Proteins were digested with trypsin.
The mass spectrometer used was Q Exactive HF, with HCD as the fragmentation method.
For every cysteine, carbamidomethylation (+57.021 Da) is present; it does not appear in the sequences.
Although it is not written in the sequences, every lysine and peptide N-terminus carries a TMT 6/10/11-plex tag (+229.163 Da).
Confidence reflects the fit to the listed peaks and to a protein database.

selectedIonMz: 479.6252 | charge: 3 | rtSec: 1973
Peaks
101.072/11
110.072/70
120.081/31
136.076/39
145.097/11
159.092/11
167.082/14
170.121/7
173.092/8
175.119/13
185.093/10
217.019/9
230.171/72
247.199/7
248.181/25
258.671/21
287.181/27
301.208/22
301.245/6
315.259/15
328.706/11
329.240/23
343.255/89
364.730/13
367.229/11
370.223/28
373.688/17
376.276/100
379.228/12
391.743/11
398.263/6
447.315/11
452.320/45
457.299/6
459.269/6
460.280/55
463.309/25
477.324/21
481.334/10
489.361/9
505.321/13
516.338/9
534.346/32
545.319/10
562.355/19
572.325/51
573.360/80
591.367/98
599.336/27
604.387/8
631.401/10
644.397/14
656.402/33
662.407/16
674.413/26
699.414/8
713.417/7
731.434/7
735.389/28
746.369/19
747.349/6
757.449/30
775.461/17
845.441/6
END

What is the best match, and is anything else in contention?
VMLTTAGGTK, probability 99%

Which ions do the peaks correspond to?
mz,ion
376.276,y1
591.367,y4
573.360,b3
230.171,cleaved tag
460.280,b2
656.402,b4-18
534.346,y3
757.449,b5-18
287.181,y4-18(2+)
674.413,b4
329.240,b1
258.671,y3-18(2+)
477.324,y2
775.461,b5
662.407,y5
644.397,y5-18
145.097,internal TA-28
516.338,y3-18
173.092,internal TA
301.245,a1

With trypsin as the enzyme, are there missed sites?
None.

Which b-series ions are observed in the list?
b1, b2, b3, b4 and b5.

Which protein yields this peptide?
Unconventional myosin-VI (Myo6, A0A8I6ACM8), residues 394 to 403 (not unique: other genes encoding it, 1).

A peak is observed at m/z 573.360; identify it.
The peak at m/z 573.360 is assigned to b3, which represents the first 3 residues (VML), charge 1+.